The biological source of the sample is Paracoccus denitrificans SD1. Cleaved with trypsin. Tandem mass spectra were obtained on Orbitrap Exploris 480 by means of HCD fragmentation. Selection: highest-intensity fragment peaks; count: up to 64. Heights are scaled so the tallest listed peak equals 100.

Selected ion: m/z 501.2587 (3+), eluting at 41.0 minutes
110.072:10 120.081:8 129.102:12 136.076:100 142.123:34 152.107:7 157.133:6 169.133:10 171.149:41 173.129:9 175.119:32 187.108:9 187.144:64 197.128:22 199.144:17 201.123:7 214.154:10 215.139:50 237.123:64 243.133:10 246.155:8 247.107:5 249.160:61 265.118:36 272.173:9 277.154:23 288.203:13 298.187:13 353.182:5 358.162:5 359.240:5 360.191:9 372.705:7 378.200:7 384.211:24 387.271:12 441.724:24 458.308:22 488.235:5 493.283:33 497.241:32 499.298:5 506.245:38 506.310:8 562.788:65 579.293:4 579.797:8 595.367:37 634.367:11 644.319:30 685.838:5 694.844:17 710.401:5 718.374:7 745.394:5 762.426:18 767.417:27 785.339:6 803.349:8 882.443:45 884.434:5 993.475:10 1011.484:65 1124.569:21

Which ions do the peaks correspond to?
110.07 = Imm-H | 136.08 = Imm-Y | 175.12 = y1 | 187.14 = a2 | 197.13 = b2-H2O | 215.14 = b2 | 237.12 = int(TY-CO) | 243.13 = int(LE) | 247.11 = int(TY-H2O) | 249.16 = int(YL-CO) | 265.12 = int(TY) | 277.15 = int(YL) | 288.20 = y2 | 298.19 = y5++ | 358.16 = int(LED) | 360.19 = b3-H2O | 378.20 = b3 | 384.21 = y7++ | 387.27 = y3 | 441.72 = y8++ | 458.31 = y4 | 497.24 = y9-H2O++ | 506.25 = y9++ | 562.79 = y10++ | 595.37 = y5 | 644.32 = y11++ | 685.84 = y12-H2O++ | 694.84 = y12++ | 710.40 = y6 | 767.42 = y7 | 882.44 = y8 | 993.48 = y9-H2O | 1011.48 = y9 | 1124.57 = y10

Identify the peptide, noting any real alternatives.
ITYLEDGDHAVIR
Estimated probability: 0.99

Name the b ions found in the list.
b2 and b3.

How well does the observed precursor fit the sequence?
The deviation from the calculated m/z of 501.2597 is -2.0 ppm.